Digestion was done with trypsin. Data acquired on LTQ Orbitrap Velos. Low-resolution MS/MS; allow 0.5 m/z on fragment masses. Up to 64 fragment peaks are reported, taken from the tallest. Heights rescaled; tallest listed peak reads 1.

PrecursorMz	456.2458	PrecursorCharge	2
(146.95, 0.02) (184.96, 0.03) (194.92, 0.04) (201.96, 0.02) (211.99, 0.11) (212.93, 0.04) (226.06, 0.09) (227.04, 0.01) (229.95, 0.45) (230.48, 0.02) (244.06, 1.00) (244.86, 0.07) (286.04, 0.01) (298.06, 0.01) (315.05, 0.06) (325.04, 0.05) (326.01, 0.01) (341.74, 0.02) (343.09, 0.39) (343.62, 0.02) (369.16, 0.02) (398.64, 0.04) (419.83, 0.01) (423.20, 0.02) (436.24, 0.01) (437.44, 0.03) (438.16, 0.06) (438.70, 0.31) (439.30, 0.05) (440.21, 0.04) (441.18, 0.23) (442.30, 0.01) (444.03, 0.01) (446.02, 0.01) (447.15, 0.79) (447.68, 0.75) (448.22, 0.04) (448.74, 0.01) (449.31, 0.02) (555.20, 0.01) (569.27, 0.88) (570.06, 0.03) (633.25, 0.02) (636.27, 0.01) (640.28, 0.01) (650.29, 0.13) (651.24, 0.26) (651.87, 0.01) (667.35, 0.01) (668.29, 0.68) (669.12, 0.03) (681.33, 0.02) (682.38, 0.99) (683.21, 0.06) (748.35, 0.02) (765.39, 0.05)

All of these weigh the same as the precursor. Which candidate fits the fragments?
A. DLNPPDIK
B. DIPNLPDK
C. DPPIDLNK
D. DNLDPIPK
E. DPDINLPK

Option D: DNLDPIPK. Ion types: b and y; matched: 9 for A, 8 for B, 7 for C, 11 for D and 8 for E.

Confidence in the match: very high, 99%
Annotated peaks: y2+ = 244.06 | y6+ = 682.38 | y5+ = 569.27 | prec-H2O++ = 447.15 | b6+ = 668.29 | b2+ = 229.95 | b3+ = 343.09 | b6-NH3+ = 651.24 | b4-NH3+ = 441.18 | b6-H2O+ = 650.29 | b2-H2O+ = 211.99 | y2-H2O+ = 226.06 | a3+ = 315.05 | y6+ 13C = 683.21 | b7+ = 765.39 | b3-H2O+ = 325.04 | y7++ = 398.64 | b6+ 13C = 669.12 | a2+ = 201.96 | y1+ = 146.95 | y6++ = 341.74 | b5+ = 555.20 | b4-NH3+ 13C = 442.30